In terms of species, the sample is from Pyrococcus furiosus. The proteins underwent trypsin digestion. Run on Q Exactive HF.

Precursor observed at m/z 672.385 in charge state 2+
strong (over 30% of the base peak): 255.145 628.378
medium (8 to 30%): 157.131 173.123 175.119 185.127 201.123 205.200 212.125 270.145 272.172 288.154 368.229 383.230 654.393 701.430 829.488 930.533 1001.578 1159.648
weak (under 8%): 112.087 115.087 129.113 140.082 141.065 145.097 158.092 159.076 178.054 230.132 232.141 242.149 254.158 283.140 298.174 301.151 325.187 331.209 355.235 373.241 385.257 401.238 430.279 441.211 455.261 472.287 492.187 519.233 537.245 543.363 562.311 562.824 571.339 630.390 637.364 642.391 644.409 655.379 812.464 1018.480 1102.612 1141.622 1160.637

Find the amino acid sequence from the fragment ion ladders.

Precursor (2+) at m/z 672.385: neutral mass 1342.755 Da.

y series (read from the C-terminus; start 19.018, water plus a proton):
y1 175.119: +156.101 = R
y2 232.141: +57.022 = G
y3 331.209: +99.068 = V
y4 430.279: +99.070 = V
y5 543.363: +113.084 = L/I
y6 644.409: +101.046 = T
y7 701.430: +57.021 = G
y8 829.488: +128.058 = Q
y9 930.533: +101.045 = T
y10 1001.578: +71.045 = A
y11 1102.612: +101.034 = T
y12 1159.648: +57.036 = G
End of the y ladder to MH+: 184.11 = possibly A + L/I (order not shown)

In the b series, reading runs from the N-terminus and begins at a proton (1.007):
b2 185.127: +184.120 = possibly A + L/I (order not shown)
b3 242.149: +57.022 = G

Partial sequence: [gap 184.120]GTATQGTLVVGR. Each L may be isoleucine.

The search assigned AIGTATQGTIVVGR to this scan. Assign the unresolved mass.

The gap of 184.120 is AI, calculated 184.121.
Whole peptide: calculated 1342.757 Da, measured 1342.755.

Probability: 99%
Marked peaks: y1 175.119, y2 232.141, y3 331.209, y4 430.279, y5 543.363, y6 644.409, y7 701.430, y8 829.488, y9 930.533, y10 1001.578, y11 1102.612, y12 1159.648, b2 185.127, b3 242.149, y1-NH3 158.092, y8-NH3 812.464, y12-H2O 1141.622, b4-H2O 325.187, a2 157.131, int ATQ-H2O 283.140, int ATQ 301.151, Imm-R-NH3 112.087, Imm-R 129.113